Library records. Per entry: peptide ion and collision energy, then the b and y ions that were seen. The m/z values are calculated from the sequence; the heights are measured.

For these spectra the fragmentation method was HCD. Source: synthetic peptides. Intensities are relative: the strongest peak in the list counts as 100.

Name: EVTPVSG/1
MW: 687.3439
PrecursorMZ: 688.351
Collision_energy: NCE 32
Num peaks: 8
163.071 7 y(2)
229.118 12 b(2)
262.140 7 y(3)
330.166 9 b(3)
359.193 100 y(4)
427.219 4 b(4)
460.240 23 y(5)
526.287 2 b(5)

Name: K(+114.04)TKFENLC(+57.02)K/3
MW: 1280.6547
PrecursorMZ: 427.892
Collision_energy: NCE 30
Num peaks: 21
147.113 32 y(1)
210.617 2 y(3)++
236.648 4 b(3)++
267.639 2 y(4)++
307.143 100 y(2)
310.182 2 b(4)++
344.193 5 b(2)
374.703 3 b(5)++
405.694 5 y(6)++
420.228 50 y(3)
469.742 3 y(7)++
472.288 17 b(3)
520.266 7 y(8)++
534.270 76 y(4)
619.356 12 b(4)
663.313 37 y(5)
748.399 8 b(5)
810.381 22 y(6)
862.442 5 b(6)
938.476 4 y(7)
1039.524 5 y(8)

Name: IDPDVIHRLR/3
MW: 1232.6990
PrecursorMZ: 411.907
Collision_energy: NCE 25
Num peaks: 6
175.119 1 y(1)
229.118 9 b(2)
397.261 11 y(6)++
454.775 7 y(7)++
503.301 100 y(8)++
560.815 16 y(9)++

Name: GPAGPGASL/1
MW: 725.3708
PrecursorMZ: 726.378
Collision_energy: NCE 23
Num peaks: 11
155.081 2 b(2)
226.119 3 b(3)
283.140 10 b(4)
380.193 6 b(5)
437.214 25 b(6)
444.245 86 y(5)
501.267 89 y(6)
508.251 100 b(7)
572.304 12 y(7)
595.283 47 b(8)
669.357 6 y(8)

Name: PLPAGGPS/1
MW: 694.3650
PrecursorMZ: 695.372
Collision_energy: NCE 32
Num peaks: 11
203.103 16 y(2)
211.144 11 b(2)
260.124 4 y(3)
308.197 4 b(3)
317.146 10 y(4)
379.234 6 b(4)
388.183 7 y(5)
436.255 4 b(5)
485.235 100 y(6)
493.277 7 b(6)
598.320 8 y(7)

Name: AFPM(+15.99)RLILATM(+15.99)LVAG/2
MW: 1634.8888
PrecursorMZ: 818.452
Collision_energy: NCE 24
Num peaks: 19
219.113 9 b(2)
246.145 11 y(3)
506.264 7 y(5)
515.299 9 b(9)++
565.823 22 b(10)++
607.312 19 y(6)
639.341 100 b(11)++
660.873 7 y(12)++
695.883 98 b(12)++
709.399 31 y(13)++
745.417 59 b(13)++
780.936 20 b(14)++
791.433 13 y(8)
845.470 43 b(7)
958.554 48 b(8)
1029.591 57 b(9)
1130.639 20 b(10)
1277.674 19 b(11)
1390.759 9 b(12)

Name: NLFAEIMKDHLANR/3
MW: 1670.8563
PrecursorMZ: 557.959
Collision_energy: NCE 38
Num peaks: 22
175.119 18 y(1)
228.134 35 b(2)
289.162 12 y(2)
305.675 6 y(5)++
360.199 33 y(3)
363.188 11 y(6)++
375.203 16 b(3)
427.236 21 y(7)++
473.283 30 y(4)
492.756 37 y(8)++
549.298 27 y(9)++
610.342 100 y(5)
613.819 18 y(10)++
649.338 36 y(11)++
722.872 23 y(12)++
725.369 62 y(6)
819.407 1 b(7)
853.464 44 y(7)
984.504 48 y(8)
1097.588 14 y(9)
1226.631 7 y(10)
1297.668 2 y(11)